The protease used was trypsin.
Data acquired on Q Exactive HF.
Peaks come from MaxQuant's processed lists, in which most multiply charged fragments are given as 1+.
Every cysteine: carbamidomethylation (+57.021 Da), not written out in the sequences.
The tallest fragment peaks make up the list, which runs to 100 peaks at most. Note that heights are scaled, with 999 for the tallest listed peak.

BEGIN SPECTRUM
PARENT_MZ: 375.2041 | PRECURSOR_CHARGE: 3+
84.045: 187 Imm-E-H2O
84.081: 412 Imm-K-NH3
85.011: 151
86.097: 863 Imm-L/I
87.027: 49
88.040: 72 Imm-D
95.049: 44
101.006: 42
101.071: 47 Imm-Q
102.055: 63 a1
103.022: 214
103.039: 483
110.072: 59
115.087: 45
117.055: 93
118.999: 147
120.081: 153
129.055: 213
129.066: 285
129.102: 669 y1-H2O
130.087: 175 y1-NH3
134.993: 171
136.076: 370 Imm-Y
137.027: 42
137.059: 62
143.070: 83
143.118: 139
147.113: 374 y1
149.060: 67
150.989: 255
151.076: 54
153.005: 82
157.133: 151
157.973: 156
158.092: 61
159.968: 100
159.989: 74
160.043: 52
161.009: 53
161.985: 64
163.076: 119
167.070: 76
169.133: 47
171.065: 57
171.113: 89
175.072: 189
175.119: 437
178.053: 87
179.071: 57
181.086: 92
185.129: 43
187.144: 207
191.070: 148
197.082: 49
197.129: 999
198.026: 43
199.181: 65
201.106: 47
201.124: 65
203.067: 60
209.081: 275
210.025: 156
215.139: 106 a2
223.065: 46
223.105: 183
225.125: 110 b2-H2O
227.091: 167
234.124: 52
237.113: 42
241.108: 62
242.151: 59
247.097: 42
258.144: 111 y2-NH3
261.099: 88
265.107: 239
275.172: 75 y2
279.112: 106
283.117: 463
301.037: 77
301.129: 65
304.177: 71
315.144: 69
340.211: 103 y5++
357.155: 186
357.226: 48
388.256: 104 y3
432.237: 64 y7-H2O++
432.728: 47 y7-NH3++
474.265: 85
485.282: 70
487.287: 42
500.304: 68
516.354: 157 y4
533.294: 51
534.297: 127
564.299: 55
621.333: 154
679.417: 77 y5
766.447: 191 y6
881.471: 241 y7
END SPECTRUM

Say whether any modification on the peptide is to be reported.
None to report.

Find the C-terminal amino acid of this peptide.
Lysine, K.

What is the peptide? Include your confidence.
EIDSYKIQK
P(correct): 99%

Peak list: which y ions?
y1, y2, y3, y4, y5, y6 and y7.